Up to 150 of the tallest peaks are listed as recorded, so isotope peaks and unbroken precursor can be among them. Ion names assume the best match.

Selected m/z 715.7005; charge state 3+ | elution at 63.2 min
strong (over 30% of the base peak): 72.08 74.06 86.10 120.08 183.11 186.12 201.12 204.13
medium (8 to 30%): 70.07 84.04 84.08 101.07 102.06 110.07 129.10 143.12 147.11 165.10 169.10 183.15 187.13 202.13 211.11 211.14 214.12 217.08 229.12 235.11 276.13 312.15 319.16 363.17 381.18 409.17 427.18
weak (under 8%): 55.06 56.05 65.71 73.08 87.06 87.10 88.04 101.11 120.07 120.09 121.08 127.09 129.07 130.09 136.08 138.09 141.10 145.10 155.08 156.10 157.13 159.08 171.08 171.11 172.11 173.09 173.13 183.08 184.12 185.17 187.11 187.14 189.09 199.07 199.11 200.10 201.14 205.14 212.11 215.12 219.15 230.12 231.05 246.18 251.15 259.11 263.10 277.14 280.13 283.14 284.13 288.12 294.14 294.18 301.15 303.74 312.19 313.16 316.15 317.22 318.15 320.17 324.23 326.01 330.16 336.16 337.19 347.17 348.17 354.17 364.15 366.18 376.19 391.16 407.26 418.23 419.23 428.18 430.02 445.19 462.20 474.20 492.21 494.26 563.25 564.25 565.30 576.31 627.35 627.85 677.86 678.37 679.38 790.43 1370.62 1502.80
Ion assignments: a2+ (201.12), immonium V (72.08), immonium F (120.08), y2-H2O+ (186.12), immonium L/I (86.10), y2+ (204.13), y1++ (74.06), b2+ (229.12), internal TD (217.08), internal FQ (276.13), immonium P (70.07), b2-H2O+ (211.11), b4-H2O+ (427.18), y3+ (319.16), y1-H2O+ (129.10), immonium Q (101.07), b3-H2O+ (312.15), y1+ (147.11), a1+ (102.06), internal PI-CO (183.15), immonium K-NH3 (84.08), immonium E-H2O (84.04), internal PI (211.14), immonium H (110.07), y2-H2O+ isotope (187.13), internal DF-CO (235.11), a2+ isotope (202.13), internal TP-CO (171.11), y1-NH3+ (130.09), internal QA (200.10), internal TD-CO (189.09), y4+ (418.23), y3-H2O+ (301.15), internal TDF (364.15), internal AT-CO (145.10), immonium D (88.04), y11++ (627.35), internal TD-H2O (199.07), y5+ (565.30), internal FQA (347.17), y6+ (678.37), internal DFQ (391.16), internal DF (263.10), immonium F isotope (121.08), internal LHD (366.18), internal AT (173.09), y2+ isotope (205.14), internal TDFQ (492.21), y12++ (677.86), y11++ isotope (627.85), b4-H2O+ isotope (428.18), internal TPI-H2O (294.18), internal PIL (324.23), b2+ isotope (230.12), internal AT-H2O (155.08), immonium K (101.11), y4+ isotope (419.23), y2-NH3+ (187.11), internal FQ isotope (277.14), immonium V isotope (73.08), internal TPI (312.19), internal DFQA (462.20), internal QA-CO (172.11), internal TP (199.11), internal LH (251.15), b3-H2O+ isotope (313.16), b3+ (330.16), y3+ isotope (320.17), y6+ isotope (679.38), internal DIF (376.19), internal VTD (316.15), b2-H2O+ isotope (212.11), b4+ (445.19), internal PILHD (576.31), immonium L/I isotope (87.10)
First choice: EVTDFQATPILHDIFVDGK
How sure: confident
Lower-ranked matches: n/a
Formula: C98H149N23O31
Calculated mass: 2144.0790 Da
Matched intensity: 78%
Precursor neutral mass: 2144.080 Da
Residues whose order the peaks leave open: E1-V2, F5-A7, P9-D13

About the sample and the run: The sample was taken from Fructobacillus tropaeoli. Sample conditions: strain: CRL 2034; material: cell-free extract; medium: MRSf; time: 24 h growth; extract: size-exclusion chromatography selenium peak fraction, trypsin digest. The enzyme used for digestion was trypsin. Spectra were acquired by HCD fragmentation; the instrument was Q Exactive HF.